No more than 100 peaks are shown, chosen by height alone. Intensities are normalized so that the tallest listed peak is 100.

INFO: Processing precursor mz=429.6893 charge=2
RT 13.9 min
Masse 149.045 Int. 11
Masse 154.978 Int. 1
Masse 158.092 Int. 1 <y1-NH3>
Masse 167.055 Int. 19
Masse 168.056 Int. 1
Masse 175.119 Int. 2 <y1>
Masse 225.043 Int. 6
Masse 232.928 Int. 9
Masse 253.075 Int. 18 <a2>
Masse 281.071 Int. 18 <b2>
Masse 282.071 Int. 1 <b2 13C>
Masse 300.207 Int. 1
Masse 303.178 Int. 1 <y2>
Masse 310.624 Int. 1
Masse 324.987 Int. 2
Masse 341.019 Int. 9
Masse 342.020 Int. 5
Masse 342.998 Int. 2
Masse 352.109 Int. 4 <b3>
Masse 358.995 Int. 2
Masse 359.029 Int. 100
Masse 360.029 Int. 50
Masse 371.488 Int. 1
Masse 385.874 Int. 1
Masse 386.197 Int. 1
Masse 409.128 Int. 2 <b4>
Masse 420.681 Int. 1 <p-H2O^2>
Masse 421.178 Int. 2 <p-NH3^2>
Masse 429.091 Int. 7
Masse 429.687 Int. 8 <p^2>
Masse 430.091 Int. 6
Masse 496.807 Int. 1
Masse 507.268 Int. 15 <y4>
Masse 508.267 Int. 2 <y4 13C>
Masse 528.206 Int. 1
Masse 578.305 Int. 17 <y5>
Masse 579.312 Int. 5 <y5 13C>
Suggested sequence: C[Pyro-carbamidomethyl]HAGFQR
Reliability: 70%
Also possible: none close
Neutral mass: 857.364 Da

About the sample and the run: Sample from Homo sapiens. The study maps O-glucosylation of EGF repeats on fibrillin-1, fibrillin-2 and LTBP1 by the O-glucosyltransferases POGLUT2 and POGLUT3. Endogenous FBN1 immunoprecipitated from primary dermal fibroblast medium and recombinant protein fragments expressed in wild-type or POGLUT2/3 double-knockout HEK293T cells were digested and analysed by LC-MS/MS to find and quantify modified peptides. Conditions of this sample: strain: HEK293T; material: recombinant protein purified from conditioned medium; genotype: wild type; protein: FBN2 N-terminal fragment. For digestion, trypsin was used. Instrument = Q Exactive; fragmentation = HCD.